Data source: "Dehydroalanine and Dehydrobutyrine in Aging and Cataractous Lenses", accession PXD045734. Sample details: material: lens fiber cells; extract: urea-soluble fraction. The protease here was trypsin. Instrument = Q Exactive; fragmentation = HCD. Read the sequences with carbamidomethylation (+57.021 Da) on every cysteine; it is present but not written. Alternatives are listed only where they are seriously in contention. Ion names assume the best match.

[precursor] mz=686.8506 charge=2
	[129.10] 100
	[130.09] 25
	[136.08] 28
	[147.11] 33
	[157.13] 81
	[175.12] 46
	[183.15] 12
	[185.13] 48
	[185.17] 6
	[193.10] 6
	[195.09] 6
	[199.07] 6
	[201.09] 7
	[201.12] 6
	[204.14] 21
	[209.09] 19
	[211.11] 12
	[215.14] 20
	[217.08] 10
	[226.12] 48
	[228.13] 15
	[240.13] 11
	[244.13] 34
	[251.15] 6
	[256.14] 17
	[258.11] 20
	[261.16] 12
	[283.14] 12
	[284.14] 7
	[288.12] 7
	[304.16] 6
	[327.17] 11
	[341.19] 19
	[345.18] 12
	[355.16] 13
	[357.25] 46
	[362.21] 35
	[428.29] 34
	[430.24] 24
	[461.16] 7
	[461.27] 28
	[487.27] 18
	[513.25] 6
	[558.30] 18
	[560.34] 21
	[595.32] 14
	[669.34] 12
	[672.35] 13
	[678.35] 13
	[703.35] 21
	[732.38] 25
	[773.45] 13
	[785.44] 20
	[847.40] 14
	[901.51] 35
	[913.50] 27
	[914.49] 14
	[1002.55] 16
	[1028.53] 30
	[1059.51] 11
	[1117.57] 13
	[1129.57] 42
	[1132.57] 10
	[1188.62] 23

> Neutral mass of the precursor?
1371.687 Da, the result of (m/z minus 1.00728) times 2.

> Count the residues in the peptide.
13 amino acid residues.

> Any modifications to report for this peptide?
Yes, it is modified: deamidation on N4.

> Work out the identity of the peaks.
- 147.11: y1
- 357.25: y3
- 428.29: y4
- 672.35: y6
- 785.44: y7
- 913.50: y9
- 1028.53: y10
- 1129.57: y11
- 244.13: b2
- 345.18: b3
- 129.10: y1-H2O
- 130.09: y1-NH3
- 226.12: b2-H2O
- 327.17: b3-H2O

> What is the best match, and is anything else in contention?
1) DKTN(deam)GALEDAPLK: 95%

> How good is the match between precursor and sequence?
The computed m/z is 686.8514; the error is therefore -1.1 ppm.

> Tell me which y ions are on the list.
y1, y3, y4, y6, y7, y9, y10 and y11.